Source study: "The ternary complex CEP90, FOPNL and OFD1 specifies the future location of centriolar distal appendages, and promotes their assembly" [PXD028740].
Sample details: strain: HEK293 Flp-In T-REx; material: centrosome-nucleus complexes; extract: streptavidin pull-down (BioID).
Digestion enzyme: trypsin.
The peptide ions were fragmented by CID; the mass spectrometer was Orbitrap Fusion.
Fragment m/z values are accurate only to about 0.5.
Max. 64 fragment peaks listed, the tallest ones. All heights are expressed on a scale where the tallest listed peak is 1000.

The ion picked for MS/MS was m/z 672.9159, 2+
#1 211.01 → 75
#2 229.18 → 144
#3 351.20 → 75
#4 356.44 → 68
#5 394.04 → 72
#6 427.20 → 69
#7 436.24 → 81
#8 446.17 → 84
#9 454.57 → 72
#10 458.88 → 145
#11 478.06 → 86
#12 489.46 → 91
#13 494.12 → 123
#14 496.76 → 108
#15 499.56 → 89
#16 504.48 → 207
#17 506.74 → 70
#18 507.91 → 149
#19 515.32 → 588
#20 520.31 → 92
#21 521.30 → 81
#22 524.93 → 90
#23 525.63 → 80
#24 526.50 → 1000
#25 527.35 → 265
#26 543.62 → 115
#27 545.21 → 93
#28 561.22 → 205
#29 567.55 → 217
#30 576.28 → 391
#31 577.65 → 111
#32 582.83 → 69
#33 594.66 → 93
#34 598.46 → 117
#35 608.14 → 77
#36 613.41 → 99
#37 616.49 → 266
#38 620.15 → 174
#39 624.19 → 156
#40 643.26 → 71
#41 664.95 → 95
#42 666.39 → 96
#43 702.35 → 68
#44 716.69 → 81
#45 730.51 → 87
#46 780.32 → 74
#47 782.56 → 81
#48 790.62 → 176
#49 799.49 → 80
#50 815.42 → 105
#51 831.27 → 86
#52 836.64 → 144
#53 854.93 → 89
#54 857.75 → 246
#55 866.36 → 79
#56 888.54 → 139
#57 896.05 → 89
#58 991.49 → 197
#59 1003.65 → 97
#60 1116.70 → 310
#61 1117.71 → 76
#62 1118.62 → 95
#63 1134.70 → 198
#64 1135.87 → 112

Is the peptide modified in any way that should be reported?
No, there is none to report.

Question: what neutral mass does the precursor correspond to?
Evaluating 2 × (m/z − 1.00728) gives 1343.817 Da.

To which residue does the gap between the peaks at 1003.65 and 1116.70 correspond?
A residue mass of 113.08, that of leucine or isoleucine (L/I), matches the observed gap of 113.05.

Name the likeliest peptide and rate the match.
{"LPPSLGNKPVLPL": "99%"}

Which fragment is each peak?
y2 (229.18), y6 (666.39), y7 (780.32), y11 (1134.70), y12^2 (616.49), b10 (1003.65), b11 (1116.70), y5-18 (520.31), y11 iso1 (1135.87)